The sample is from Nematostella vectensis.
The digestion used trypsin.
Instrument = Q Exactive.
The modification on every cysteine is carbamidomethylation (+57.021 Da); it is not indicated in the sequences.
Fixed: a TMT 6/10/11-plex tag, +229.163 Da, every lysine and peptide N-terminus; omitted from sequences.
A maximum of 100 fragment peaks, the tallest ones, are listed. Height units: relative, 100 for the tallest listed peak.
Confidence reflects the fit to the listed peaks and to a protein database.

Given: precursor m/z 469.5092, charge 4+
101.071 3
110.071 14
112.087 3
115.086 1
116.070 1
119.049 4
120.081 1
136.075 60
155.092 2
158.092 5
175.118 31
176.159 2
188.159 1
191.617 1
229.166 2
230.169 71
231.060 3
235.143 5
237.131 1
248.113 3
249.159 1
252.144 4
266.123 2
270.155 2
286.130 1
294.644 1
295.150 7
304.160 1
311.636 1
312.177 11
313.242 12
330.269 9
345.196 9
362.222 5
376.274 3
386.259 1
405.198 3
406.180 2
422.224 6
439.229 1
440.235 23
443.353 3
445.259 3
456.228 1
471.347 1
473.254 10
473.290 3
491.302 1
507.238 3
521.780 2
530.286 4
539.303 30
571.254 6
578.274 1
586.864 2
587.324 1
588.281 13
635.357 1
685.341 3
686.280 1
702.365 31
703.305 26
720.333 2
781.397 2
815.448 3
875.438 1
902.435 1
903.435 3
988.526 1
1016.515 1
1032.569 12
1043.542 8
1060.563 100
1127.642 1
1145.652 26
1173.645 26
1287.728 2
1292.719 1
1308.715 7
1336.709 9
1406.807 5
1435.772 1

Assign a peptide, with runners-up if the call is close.
DQDDKIYVQHR
Match probability: 99%

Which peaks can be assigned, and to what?
Q immonium (101.071), H immonium (110.071), R-NH3 immonium (112.087), Y immonium (136.075), y1-NH3 (158.092), y1 (175.118), intact tag (230.169), int(DD) (231.060), int(QH) (266.123), y4^2 (270.155), y2-NH3 (295.150), y2 (312.177), b1 (345.196), y3-H2O (422.224), y3 (440.235), int(KI-CO) (443.353), a2 (445.259), b2-NH3 (456.228), int(KI) (471.347), b2 (473.254), int(DK) (473.290), b5-H2O^2 (521.780), y4 (539.303), b3-NH3 (571.254), b6^2 (587.324), b3 (588.281), y5-NH3 (685.341), b4-NH3 (686.280), y5 (702.365), b4 (703.305), y6 (815.448), a5 (1032.569), b5-NH3 (1043.542), b5 (1060.563), a6 (1145.652), b6 (1173.645), y8 (1287.728), a7 (1308.715), b7 (1336.709), b8 (1435.772)